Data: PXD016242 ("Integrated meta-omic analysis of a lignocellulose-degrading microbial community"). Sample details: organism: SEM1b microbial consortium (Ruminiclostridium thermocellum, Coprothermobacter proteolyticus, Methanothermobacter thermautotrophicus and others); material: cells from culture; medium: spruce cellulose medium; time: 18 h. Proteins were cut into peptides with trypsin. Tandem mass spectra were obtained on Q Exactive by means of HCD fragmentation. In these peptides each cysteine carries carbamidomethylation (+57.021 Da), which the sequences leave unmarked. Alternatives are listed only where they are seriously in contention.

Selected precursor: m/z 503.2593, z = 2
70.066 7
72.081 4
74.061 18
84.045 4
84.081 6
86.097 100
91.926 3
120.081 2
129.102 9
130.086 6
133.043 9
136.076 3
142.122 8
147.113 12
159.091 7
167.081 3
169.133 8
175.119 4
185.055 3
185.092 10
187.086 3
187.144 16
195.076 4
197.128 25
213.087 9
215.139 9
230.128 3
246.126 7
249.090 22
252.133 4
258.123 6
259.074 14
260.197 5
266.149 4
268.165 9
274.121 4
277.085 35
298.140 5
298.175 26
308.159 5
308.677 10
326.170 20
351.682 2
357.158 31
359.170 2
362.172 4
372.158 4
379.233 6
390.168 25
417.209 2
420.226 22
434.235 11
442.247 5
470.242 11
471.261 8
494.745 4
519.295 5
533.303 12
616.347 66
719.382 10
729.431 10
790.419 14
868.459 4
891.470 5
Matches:
1. M[Oxidation]EIPVCIK [very high, 99%]
Mods: oxidation on M1 | Explained intensity: 69% | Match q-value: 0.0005
Fragment annotation: 147.113 y1, 260.197 y2, 420.226 y3, 519.295 y4, 616.347 y5, 308.677 y5++, 729.431 y6, 277.085 b2, 390.168 b3, 129.102 y1-H2O, 130.086 y1-NH3, 213.087 b2-CH4SO, 259.074 b2-H2O, 326.170 b3-CH4SO, 372.158 b3-H2O, 249.090 a2, 362.172 a3, 471.261 parent-CH4SO++, 494.745 parent-NH3++, 169.133 internal PV-CO, 197.128 internal PV, 246.126 internal CI-CO, 274.121 internal CI, 357.158 internal PVC, 470.242 internal IPVC, 70.066 imm P, 72.081 imm V, 84.045 imm E-H2O, 84.081 imm K-NH3, 86.097 imm L/I, 133.043 imm C(cam)
Likely co-fragmented peptide: ITAWVTGTR [z=2] - 175.119 y1, 215.139 b2, 434.235 y4, 533.303 y5, 719.382 y6, 790.419 y7, 891.470 y8